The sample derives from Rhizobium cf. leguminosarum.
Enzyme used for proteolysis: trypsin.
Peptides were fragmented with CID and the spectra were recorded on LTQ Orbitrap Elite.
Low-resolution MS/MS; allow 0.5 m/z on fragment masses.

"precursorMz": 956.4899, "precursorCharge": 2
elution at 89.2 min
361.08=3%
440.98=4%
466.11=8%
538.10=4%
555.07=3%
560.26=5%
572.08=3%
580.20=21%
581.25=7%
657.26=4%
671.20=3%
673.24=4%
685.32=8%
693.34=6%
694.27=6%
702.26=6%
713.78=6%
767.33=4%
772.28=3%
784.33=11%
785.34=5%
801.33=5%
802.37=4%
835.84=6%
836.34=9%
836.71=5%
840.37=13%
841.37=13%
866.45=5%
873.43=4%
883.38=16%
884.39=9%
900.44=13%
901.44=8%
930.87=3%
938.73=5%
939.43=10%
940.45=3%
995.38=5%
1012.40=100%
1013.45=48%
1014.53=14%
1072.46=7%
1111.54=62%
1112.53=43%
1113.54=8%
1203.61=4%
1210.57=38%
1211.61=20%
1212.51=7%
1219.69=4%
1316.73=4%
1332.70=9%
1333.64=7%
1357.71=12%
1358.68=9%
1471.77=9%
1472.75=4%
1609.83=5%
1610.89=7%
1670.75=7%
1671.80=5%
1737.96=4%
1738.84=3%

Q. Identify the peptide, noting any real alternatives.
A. LQAQNFVVGDFINYGAR 99%

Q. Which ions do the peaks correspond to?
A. 466.11 [y(4)+]; 538.10 [b(5)-NH3+]; 580.20 [y(5)+]; 581.25 [y(5)+ isotope]; 685.32 [b(6)-NH3+]; 693.34 [y(6)+]; 702.26 [b(6)+]; 784.33 [b(7)-NH3+]; 785.34 [b(7)-NH3+ isotope]; 801.33 [b(7)+]; 836.34 [y(15)++]; 840.37 [y(7)+]; 883.38 [b(8)-NH3+]; 884.39 [b(8)-NH3+ isotope]; 900.44 [b(8)+]; 901.44 [b(8)+ isotope]; 939.43 [b(9)-H2O+]; 995.38 [y(9)-NH3+]; 1012.40 [y(9)+]; 1013.45 [y(9)+ isotope]; 1072.46 [b(10)+]; 1111.54 [y(10)+]; 1112.53 [y(10)+ isotope]; 1210.57 [y(11)+]; 1211.61 [y(11)+ isotope]; 1219.69 [b(11)+]; 1332.70 [b(12)+]; 1333.64 [b(12)+ isotope]; 1357.71 [y(12)+]; 1358.68 [y(12)+ isotope]; 1471.77 [y(13)+]; 1472.75 [y(13)+ isotope]; 1609.83 [b(14)+]; 1670.75 [y(15)+]; 1671.80 [y(15)+ isotope]; 1737.96 [b(16)+]; 1738.84 [b(16)+ isotope]